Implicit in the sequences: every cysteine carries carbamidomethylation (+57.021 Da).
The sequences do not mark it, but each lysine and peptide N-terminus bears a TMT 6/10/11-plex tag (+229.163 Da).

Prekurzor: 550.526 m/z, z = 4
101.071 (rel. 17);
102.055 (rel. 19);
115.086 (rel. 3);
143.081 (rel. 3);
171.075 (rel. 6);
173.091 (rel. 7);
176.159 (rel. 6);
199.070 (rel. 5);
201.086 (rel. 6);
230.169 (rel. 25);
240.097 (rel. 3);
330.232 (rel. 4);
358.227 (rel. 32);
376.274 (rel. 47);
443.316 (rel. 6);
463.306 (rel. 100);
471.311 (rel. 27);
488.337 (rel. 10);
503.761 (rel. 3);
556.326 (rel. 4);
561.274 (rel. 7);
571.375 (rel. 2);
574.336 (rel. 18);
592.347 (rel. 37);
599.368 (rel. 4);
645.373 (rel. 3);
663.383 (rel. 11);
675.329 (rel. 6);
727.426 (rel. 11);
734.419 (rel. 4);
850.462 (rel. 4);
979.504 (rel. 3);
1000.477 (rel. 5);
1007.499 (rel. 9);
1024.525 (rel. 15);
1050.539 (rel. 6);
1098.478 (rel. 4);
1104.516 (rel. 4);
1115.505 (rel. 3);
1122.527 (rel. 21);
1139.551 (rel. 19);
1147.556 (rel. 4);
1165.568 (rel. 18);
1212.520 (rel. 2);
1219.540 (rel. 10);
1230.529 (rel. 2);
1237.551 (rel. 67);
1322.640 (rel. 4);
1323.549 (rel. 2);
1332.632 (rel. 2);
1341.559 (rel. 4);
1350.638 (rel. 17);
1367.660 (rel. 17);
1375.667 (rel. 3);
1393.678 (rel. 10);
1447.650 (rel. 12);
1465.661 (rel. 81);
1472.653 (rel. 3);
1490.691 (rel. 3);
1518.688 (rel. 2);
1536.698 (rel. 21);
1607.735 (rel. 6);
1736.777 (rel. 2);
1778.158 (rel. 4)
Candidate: QLQQLEDDLDAAESK with a calcium ion in place of two protons (+37.947 Da) (unlocalised), probability 0.90
Protein: Tropomyosin (NEMVEDRAFT_v1g237239, Q6S5G5)
Location: 49-63
Taxon: Nematostella vectensis
Neutral mass: 2198.075 Da
Matched peaks:
101.071 (rel. 17) (Q immonium);
102.055 (rel. 19) (E immonium);
115.086 (rel. 3) (internal-AA-CO);
143.081 (rel. 3) (internal-AA);
171.075 (rel. 6) (none);
173.091 (rel. 7) (internal-AE-CO);
176.159 (rel. 6) (none);
199.070 (rel. 5) (none);
201.086 (rel. 6) (internal-AE);
230.169 (rel. 25) (tag ion);
240.097 (rel. 3) (none);
330.232 (rel. 4) (a1);
358.227 (rel. 32) (b1);
376.274 (rel. 47) (y1);
443.316 (rel. 6) (a2);
463.306 (rel. 100) (y2);
471.311 (rel. 27) (b2);
488.337 (rel. 10) (none);
503.761 (rel. 3) (none);
556.326 (rel. 4) (none);
561.274 (rel. 7) (none);
571.375 (rel. 2) (a3);
574.336 (rel. 18) (y3-H2O);
592.347 (rel. 37) (y3);
599.368 (rel. 4) (b3);
645.373 (rel. 3) (y4-H2O);
663.383 (rel. 11) (y4);
675.329 (rel. 6) (none);
727.426 (rel. 11) (b4);
734.419 (rel. 4) (y5);
850.462 (rel. 4) (none);
979.504 (rel. 3) (none);
1000.477 (rel. 5) (none);
1007.499 (rel. 9) (none);
1024.525 (rel. 15) (none);
1050.539 (rel. 6) (none);
1098.478 (rel. 4) (none);
1104.516 (rel. 4) (b7-H2O);
1115.505 (rel. 3) (none);
1122.527 (rel. 21) (b7);
1139.551 (rel. 19) (none);
1147.556 (rel. 4) (none);
1165.568 (rel. 18) (none);
1212.520 (rel. 2) (y9-H2O);
1219.540 (rel. 10) (b8-H2O);
1230.529 (rel. 2) (y9);
1237.551 (rel. 67) (b8);
1322.640 (rel. 4) (a9);
1323.549 (rel. 2) (none);
1332.632 (rel. 2) (b9-H2O);
1341.559 (rel. 4) (y10-H2O);
1350.638 (rel. 17) (b9);
1367.660 (rel. 17) (none);
1375.667 (rel. 3) (none);
1393.678 (rel. 10) (none);
1447.650 (rel. 12) (b10-H2O);
1465.661 (rel. 81) (b10);
1472.653 (rel. 3) (y11);
1490.691 (rel. 3) (none);
1518.688 (rel. 2) (b11-H2O);
1536.698 (rel. 21) (b11);
1607.735 (rel. 6) (b12);
1736.777 (rel. 2) (b13);
1778.158 (rel. 4) (none)

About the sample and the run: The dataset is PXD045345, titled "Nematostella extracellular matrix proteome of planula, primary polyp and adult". The sample analysed here came from Nematostella vectensis. Recorded for this sample: material: decellularized mesoglea (extracellular matrix). Enzymatic digestion was performed using trypsin. Analysis was carried out on Q Exactive.